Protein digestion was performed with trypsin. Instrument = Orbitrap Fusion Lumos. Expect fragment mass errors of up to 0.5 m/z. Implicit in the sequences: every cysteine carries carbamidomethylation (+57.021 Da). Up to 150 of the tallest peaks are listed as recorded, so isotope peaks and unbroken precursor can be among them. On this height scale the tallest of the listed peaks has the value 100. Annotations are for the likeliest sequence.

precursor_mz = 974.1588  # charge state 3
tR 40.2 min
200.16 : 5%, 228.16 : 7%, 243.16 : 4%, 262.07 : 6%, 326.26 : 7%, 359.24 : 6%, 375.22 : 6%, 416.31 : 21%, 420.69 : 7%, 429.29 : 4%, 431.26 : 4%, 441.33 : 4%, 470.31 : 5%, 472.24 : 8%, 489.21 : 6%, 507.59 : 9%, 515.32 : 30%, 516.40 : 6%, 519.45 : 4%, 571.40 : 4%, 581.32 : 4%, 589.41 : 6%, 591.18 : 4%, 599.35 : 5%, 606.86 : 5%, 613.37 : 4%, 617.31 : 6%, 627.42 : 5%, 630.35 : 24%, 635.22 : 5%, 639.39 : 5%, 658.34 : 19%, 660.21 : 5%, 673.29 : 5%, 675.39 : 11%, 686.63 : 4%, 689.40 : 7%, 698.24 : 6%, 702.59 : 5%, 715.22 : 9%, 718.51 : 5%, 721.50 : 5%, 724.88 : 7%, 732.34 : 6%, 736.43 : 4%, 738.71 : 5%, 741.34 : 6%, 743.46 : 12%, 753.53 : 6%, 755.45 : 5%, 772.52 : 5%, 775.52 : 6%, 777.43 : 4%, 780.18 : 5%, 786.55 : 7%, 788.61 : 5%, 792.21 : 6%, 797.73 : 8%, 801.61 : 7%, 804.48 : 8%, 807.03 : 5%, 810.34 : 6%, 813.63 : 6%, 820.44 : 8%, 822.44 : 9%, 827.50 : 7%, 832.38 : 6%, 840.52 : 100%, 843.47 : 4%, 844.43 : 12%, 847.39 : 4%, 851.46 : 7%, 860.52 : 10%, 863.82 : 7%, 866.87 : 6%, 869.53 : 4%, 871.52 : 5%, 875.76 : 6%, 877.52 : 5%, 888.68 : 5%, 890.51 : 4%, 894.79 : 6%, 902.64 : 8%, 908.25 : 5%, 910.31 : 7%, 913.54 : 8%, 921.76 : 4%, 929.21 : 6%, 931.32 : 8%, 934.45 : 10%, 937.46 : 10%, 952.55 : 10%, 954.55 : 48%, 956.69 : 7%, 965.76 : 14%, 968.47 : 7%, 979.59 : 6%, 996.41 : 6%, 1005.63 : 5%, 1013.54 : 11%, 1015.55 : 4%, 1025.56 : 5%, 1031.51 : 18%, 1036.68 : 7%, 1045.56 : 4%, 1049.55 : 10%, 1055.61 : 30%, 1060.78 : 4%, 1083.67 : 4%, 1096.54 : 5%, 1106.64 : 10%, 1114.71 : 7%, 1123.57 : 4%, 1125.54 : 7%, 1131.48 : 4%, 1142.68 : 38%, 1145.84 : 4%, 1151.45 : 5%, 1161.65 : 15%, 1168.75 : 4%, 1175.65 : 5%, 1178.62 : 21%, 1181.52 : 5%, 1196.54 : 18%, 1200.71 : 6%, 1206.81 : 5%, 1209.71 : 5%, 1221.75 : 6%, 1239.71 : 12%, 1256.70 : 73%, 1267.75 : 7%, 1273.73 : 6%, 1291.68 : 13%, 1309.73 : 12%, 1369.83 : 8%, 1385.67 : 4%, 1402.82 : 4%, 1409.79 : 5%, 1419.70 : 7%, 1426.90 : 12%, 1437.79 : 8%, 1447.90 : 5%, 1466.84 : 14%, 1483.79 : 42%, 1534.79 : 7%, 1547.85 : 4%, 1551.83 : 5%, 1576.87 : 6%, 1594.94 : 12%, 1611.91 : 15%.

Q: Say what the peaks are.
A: 840.52 = y8, 1256.70 = y12, 954.55 = y9, 1483.79 = y15, 1142.68 = y11, 1055.61 = y10, 515.32 = y5, 630.35 = y6, 1178.62 = b10-18, 416.31 = y4, 658.34 = b5-17, 1196.54 = b10, 1031.51 = b9-18, 1611.91 = y16, 1291.68 = b11-18, 1426.90 = y14, 844.43 = b7-17, 1239.71 = y12-17, 1309.73 = b11, 743.46 = y7, 675.39 = b5, 1049.55 = b9, 937.46 = y9-17, 822.44 = y8-18, 931.32 = b8-17, 1369.83 = y13, 1437.79 = b12, 472.24 = b4-17, 1419.70 = b12-18, 228.16 = b2, 732.34 = b6, 489.21 = b4, 359.24 = y3, 516.40 = y5 isotope, 375.22 = b3, 1551.83 = b14, 200.16 = a2, 613.37 = y6-17, 1123.57 = y22^2

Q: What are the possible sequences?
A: {"QVFNWGESTFIQGGINSTNPIDVGAIR": "firm"}

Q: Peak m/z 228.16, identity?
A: Ion: b2. m/z: 228.16. Corresponds to the first 2 residues (QV), charge 1+.

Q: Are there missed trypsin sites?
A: There are none.

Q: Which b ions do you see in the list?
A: b2, b3, b4, b5, b6, b9, b10, b11, b12 and b14.